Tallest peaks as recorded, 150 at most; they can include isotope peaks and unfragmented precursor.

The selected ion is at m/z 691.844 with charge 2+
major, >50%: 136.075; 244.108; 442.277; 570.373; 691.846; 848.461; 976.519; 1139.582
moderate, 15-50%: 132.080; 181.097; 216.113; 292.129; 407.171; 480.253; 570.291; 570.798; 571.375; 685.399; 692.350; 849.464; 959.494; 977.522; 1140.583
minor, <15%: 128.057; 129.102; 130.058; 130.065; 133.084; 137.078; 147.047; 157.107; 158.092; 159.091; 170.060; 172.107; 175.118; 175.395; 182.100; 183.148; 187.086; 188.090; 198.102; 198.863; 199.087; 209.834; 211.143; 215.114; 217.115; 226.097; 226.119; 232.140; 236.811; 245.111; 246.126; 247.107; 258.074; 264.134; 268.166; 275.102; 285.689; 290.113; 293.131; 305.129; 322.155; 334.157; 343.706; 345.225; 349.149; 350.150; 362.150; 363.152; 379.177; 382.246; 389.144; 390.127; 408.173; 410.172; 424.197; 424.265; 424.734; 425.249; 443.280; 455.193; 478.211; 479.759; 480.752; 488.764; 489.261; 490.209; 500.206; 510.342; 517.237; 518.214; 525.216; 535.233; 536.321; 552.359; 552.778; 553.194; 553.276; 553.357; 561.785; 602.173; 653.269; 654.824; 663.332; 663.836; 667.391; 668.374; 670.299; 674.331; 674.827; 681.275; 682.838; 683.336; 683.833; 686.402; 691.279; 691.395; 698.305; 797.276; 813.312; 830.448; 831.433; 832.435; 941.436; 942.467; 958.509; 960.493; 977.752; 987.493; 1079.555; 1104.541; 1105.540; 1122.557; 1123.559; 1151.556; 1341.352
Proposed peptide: GWYQYDKPLGR
P(correct): 99%
Intensity explained: 86%
Bonds covered: 10 of 10
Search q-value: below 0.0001
Source protein: Peroxisomal bifunctional enzyme (EHHADH, Q08426)
Residues: 578-588
Species: Homo sapiens
Neutral mass: 1381.673 Da
Residues the ladder does not order: none
Ions assigned:
175.118  y1
232.140  y2
345.225  y3
442.277  y4
570.373  y5
285.689  y5 2+
685.399  y6
848.461  y7
424.734  y7 2+
976.519  y8
488.764  y8 2+
1139.582  y9
570.291  y9 2+
663.332  y10 2+
244.108  b2
407.171  b3
535.233  b4
813.312  b6
1151.556  b9
157.107  y1-H2O
158.092  y1-NH3
215.114  y2-NH3
424.265  y4-H2O
425.249  y4-NH3
667.391  y6-H2O
668.374  y6-NH3
830.448  y7-H2O
831.433  y7-NH3
958.509  y8-H2O
959.494  y8-NH3
479.759  y8-H2O 2+
480.253  y8-NH3 2+
1122.557  y9-NH3
561.785  y9-NH3 2+
654.824  y10-NH3 2+
226.097  b2-H2O
216.113  a2
379.177  a3
1123.559  a9
682.838  p-H2O 2+
683.336  p-NH3 2+
691.846  p 2+
183.148  internal-PL-CO
211.143  internal-PL
264.134  internal-YQ-CO
268.166  internal-PLG
292.129  internal-YQ
322.155  internal-WY-CO
350.150  internal-WY
455.193  internal-YQY
478.211  internal-WYQ
136.075  Imm-Y
159.091  Imm-W
137.078  Imm-Y iso1
217.115  a2 iso1
245.111  b2 iso1
293.131  internal-YQ iso1
408.173  b3 iso1
443.280  y4 iso1
480.752  y8-NH3 2+ iso1
489.261  y8 2+ iso1
570.798  y9 2+ iso1
571.375  y5 iso1
663.836  y10 2+ iso1
683.833  p-NH3 2+ iso1
686.402  y6 iso1
692.350  p 2+ iso1
832.435  y7-NH3 iso1
849.464  y7 iso1
960.493  y8-NH3 iso1
977.522  y8 iso1
1140.583  y9 iso1

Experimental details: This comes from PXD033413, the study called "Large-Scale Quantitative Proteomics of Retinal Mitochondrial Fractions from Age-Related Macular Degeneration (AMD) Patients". The material is from Homo sapiens. Conditions of this sample: material: retinal pigment epithelium, organelle-enriched fraction; clinical group: early AMD (Minnesota Grading System stage 2). The sample was digested using trypsin. Acquired on Orbitrap Fusion Lumos.